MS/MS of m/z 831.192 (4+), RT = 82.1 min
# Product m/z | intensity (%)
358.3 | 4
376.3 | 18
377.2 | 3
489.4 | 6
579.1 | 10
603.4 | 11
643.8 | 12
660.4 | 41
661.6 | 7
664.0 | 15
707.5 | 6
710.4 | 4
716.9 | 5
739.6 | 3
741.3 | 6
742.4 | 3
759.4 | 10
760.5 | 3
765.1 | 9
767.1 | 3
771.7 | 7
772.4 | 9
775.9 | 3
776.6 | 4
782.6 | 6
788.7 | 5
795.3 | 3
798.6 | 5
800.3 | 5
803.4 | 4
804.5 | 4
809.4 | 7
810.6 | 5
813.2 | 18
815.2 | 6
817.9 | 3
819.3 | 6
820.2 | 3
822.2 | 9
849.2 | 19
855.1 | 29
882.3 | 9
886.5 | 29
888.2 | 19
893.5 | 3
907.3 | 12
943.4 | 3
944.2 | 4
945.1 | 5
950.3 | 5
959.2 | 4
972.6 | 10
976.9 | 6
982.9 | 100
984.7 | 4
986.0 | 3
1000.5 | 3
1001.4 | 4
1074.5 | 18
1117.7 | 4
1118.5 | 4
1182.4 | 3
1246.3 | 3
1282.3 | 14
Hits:
* (+229.16)-QK(+229.16)PMNVGLSETQN(+0.98)GGM(+15.99)SQEAVGNIK(+229.16) (95%)
Mods: a TMT 6/10/11-plex tag on the N-terminus, a TMT 6/10/11-plex tag on K2, deamidation on N13, oxidation on M16 and a TMT 6/10/11-plex tag on K25
Formula: C131[13C]12H240N35[15N]3O47S2
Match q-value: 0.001
Protein's organism: Homo sapiens
Measured neutral mass: 3320.739 Da
Residues the ladder does not order: Q1-V6, G7-L8, T11-Q12, G15-A20
Fragment annotation:
  376.3 y1
  489.4 y2
  603.4 y3
  660.4 y4
  759.4 y5
  775.9 y13^2
  579.1 b6^2
  664.0 b8^2
  707.5 b9^2
  772.4 b10^2
  886.5 b12^2
  944.2 b13^2
  972.6 b14^2
  1282.3 b20^2
  982.9 y24-18^3 or b24^3
  1074.5 b16^2 or y19-18^2
  377.2 y1 iso1
  760.5 y5 iso1

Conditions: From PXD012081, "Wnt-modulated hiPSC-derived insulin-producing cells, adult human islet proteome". Sample: Homo sapiens. Sample conditions: run type: fraction series; material: hiPSC-derived pancreatic endocrine cells and adult pancreatic islets (mixed in TMT pool); extract: basic pH reversed-phase peptide fraction. Enzyme used for proteolysis: trypsin. Spectra were acquired by CID fragmentation; the instrument was Orbitrap Fusion. Fragments were measured at unit resolution, so match them within 0.5 m/z.